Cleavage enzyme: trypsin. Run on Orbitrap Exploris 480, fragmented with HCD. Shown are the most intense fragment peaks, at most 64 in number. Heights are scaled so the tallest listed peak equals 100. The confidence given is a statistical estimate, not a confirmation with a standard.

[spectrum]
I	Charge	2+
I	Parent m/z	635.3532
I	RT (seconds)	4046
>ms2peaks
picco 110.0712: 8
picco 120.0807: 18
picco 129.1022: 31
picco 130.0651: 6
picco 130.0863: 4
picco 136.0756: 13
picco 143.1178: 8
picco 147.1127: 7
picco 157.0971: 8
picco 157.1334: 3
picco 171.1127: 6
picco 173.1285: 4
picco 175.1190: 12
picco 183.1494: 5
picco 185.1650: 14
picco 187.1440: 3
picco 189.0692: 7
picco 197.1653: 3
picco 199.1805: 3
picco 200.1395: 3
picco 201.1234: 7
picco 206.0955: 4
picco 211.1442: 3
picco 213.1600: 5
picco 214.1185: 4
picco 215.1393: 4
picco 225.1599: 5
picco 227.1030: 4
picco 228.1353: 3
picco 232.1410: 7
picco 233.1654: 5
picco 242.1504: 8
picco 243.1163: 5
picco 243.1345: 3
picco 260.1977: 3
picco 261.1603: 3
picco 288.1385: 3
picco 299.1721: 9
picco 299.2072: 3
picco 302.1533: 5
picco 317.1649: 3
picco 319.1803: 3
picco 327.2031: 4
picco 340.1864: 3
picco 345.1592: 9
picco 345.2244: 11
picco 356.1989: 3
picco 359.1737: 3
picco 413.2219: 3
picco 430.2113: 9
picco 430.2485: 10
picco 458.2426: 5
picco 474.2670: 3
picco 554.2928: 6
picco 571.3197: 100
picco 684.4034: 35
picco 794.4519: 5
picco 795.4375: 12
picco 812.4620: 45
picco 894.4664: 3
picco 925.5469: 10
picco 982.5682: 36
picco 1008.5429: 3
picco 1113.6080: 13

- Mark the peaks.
  571.3197: y5
812.4620: y7
982.5682: y9
684.4034: y6
129.1022: a2
1113.6080: y10
795.4375: y7-NH3
175.1190: y1
345.2244: y3
925.5469: y8
430.2485: a5
345.1592: b4
299.1721: internal GLQ
430.2113: internal MGLQ
157.0971: b2
143.1178: internal GL-CO
242.1504: internal LQ
189.0692: internal MG
232.1410: y2
554.2928: y5-NH3
171.1127: internal GL
302.1533: internal MGL
794.4519: y7-H2O
183.1494: internal IP-CO
458.2426: b5
227.1030: internal PE
215.1393: internal EI-CO
288.1385: b3
211.1442: internal IP
474.2670: y4
340.1864: internal IPE
243.1345: internal EI
317.1649: a4

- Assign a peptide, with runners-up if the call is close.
  GVMGLQIPEIGR
Est. probability: 99%

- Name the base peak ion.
  It is y5 at m/z 571.3197: the last 5 residues (PEIGR), charge 1+.

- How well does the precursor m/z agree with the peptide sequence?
  Calculation gives m/z 635.3528, hence an error of +0.6 ppm.

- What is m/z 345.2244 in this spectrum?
  Identity of m/z 345.2244: y3 - the last 3 residues (IGR), charge 1+.

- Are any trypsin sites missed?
  No.